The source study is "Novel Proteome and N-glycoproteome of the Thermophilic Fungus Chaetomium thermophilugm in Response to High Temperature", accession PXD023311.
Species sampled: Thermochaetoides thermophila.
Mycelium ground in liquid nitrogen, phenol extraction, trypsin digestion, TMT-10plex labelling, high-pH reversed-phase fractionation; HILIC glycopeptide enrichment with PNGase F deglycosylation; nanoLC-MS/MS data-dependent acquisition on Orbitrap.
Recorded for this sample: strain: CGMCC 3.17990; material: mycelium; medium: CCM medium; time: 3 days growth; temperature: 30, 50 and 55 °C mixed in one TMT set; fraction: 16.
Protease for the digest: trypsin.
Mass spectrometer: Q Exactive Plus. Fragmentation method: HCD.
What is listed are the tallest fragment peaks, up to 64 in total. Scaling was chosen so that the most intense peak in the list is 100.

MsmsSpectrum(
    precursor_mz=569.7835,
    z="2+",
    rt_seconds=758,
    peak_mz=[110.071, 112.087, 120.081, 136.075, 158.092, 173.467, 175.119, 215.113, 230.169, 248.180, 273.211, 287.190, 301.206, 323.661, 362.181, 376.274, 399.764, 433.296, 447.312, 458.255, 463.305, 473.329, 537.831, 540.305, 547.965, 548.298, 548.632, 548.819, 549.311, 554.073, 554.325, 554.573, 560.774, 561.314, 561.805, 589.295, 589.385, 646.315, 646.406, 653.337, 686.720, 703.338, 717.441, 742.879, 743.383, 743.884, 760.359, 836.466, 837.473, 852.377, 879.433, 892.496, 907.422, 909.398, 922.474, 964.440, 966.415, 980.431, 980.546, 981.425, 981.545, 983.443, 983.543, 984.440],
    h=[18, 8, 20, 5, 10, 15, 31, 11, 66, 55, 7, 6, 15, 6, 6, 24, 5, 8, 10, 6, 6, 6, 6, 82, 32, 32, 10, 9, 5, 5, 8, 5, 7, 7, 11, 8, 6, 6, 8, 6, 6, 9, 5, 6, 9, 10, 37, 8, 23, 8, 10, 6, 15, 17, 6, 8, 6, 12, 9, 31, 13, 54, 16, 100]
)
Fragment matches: 175.119 (y1 +R), 852.377 (y10), 287.190 (b1 +[TMT6plex]-G), 458.255 (b4 +GGG), 589.295 (b5 +M), 646.315 (b6 +G), 703.338 (b7 +G), 760.359 (b8 +G), 907.422 (b9 +F), 964.440 (b10 +G), 158.092 (y1-NH3), 215.113 (y2-NH3), 362.181 (y3-NH3), 879.433 (a9), 560.774 (precursor-H2O(2+)), 112.087 (immonium R-NH3), 120.081 (immonium F), 230.169 (intact tag)
Candidate sequences:
1. [TMT6plex]-GGGGMGGGFGR, very strong
Chemical formula: C44[13C]4H76N15[15N]O14S
Monoisotopic mass: 1137.5552 Da
Bond coverage: 8 of 10
Organism: Chaetomium thermophilum
Observed mass: 1137.552 Da
Order taken from the database: none